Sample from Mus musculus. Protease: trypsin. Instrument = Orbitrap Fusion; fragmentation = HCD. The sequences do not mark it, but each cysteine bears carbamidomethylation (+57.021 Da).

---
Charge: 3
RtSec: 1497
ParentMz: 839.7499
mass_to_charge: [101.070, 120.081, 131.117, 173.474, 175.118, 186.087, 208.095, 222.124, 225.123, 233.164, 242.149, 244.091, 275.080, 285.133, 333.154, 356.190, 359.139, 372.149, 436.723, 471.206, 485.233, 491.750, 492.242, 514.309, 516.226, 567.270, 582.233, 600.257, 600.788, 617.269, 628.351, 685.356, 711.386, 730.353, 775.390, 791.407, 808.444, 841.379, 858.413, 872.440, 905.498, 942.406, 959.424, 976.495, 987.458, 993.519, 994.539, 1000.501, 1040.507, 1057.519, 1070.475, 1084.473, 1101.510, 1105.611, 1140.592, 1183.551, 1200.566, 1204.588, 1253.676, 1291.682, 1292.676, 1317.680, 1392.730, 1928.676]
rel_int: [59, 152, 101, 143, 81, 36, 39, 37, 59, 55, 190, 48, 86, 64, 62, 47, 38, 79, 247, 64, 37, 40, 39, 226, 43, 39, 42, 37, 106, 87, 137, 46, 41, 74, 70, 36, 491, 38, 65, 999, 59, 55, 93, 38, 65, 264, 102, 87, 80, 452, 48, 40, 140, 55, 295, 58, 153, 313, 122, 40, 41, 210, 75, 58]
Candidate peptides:
- IQNCTLQENVLFGQPM(ox)NPK(gg)R	confident
Modifications: oxidation on M16 and a diglycine remnant of ubiquitin on K19 | Precursor mass error: +0.6 ppm | Explained intensity: 76% | Bonds covered: 16 of 19 | Protein: ATP-binding cassette sub-family C member 3 (Abcc3, B2RX12) | Species: Mus musculus | Neutral mass: 2516.228 Da | Cleavage: one end was not made by the enzyme | Stretches of unproven order: I1-Q2, N9-V10, P18-K19
Fragment annotation: 872.440: y(6), 808.444: y(6)-CH4SO, 1057.519: y(8), 1204.588: y(9), 1140.592: y(9)-CH4SO, 993.519: y(8)-CH4SO, 436.723: y(6)++, 514.309: y(3), 1317.680: y(10), 242.149: b(2), 1200.566: b(10), 120.081: F immonium, 628.351: y(4), 1253.676: y(10)-CH4SO, 1000.501: y(7), 617.269: b(5), 275.080: internal NC, 175.118: y(1), 372.149: internal QEN, 730.353: b(6), 775.390: y(5), 858.413: b(7), 987.458: b(8), 333.154: internal FGQ, 101.070: Q immonium, 225.123: b(2)-NH3, 244.091: internal EN, 356.190: b(3), 516.226: b(4), 711.386: y(5)-CH4SO, 1084.473: b(9)-NH3, 492.242: y(7)-NH3++, 841.379: b(7)-NH3, 359.139: internal PM(ox)N, 485.233: internal LQEN, 186.087: internal GQ